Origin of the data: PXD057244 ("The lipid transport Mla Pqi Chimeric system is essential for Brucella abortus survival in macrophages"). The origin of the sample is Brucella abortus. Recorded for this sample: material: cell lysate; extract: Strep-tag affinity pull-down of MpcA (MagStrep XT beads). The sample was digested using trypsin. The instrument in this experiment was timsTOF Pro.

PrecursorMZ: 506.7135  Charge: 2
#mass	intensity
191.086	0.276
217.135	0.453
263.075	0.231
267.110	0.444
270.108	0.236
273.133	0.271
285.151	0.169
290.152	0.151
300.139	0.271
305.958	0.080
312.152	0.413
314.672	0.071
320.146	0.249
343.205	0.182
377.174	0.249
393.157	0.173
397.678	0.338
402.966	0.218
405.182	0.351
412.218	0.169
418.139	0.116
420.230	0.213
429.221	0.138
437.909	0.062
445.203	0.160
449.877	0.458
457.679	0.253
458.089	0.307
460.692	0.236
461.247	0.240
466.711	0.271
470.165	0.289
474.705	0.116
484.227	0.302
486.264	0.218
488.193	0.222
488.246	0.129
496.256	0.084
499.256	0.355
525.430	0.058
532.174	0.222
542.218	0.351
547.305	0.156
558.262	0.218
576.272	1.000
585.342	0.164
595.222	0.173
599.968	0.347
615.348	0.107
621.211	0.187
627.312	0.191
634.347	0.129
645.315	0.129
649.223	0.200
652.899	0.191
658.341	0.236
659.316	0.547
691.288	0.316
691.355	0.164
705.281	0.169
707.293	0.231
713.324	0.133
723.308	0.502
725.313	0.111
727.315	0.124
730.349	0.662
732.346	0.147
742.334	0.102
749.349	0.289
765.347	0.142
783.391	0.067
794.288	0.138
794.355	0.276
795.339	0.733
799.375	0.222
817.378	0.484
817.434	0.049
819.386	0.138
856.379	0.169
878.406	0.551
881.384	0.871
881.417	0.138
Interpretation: MSAM[+15.9949]DNATR
Est. probability: 99%
Modifications: oxidation on M4
Calculated monoisotopic mass: 1011.4114 Da
Precursor error: +1.1 ppm
Bond coverage: 5 of 8
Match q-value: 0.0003
Protein match: ATP synthase gamma chain (atpG, Q57B87)
Protein's organism: Brucella abortus
Order taken from the database: N6-R9
Marked peaks:
191.09: a2+
397.68: y7++
461.25: y4+
558.26: y5-H2O+
576.27: y5+
659.32: y6-CH4SO+
723.31: y6+
730.35: y7-CH4SO+
794.36: y7+
817.38: y8-CH4SO+
881.38: y8+